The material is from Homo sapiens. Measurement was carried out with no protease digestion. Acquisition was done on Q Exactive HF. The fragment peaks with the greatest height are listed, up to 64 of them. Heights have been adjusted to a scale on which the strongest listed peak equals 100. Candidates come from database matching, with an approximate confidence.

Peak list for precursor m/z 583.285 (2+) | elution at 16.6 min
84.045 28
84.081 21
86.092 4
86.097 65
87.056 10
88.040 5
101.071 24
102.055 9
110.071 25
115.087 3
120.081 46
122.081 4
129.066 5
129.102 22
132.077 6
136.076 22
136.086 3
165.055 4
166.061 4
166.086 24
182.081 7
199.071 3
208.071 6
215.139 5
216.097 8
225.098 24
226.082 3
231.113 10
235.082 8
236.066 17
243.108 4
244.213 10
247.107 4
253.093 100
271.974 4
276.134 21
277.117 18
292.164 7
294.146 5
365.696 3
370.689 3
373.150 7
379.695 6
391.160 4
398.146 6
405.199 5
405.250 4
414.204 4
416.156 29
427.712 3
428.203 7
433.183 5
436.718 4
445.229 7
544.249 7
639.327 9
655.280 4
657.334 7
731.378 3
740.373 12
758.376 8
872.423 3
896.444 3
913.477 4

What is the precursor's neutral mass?
M = (m/z − 1.00728) × 2 = 1164.555 Da.

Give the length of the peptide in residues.
It has 9 residues.

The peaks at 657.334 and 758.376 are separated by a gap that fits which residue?
The difference is 101.042, which corresponds to threonine (T), residue mass 101.048.

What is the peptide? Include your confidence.
DHYKLTNQF
Confidence: 0.99

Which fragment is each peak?
b2 253.093, imm. L/I 86.097, imm. F 120.081, b3 416.156, imm. Q-NH3 84.045, imm. H 110.071, imm. Q 101.071, a2 225.098, y1 166.086, imm. Y 136.076, y2-H2O 276.134, imm. K-NH3 84.081, y2-NH3 277.117, b6-H2O 740.373, imm. N 87.056, b5-H2O 639.327, b2-H2O 235.082, b6 758.376, int(TN) 216.097, int(YK) 292.164, b7-NH3++ 428.203, b5 657.334, b4 544.249, b6++ 379.695, b3-H2O 398.146, a1 88.040, y2 294.146, int(LT) 215.139, y3-NH3 391.160, int(NQ) 243.108, b7++ 436.718, y7 913.477, int(YKL) 405.250, b7-H2O++ 427.712, y7-NH3 896.444, b6-H2O++ 370.689, b7 872.423

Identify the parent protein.
Synaptotagmin-like protein 2 (SYTL2, Q9HCH5), residues 868 to 876.

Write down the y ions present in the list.
y1, y2 and y7.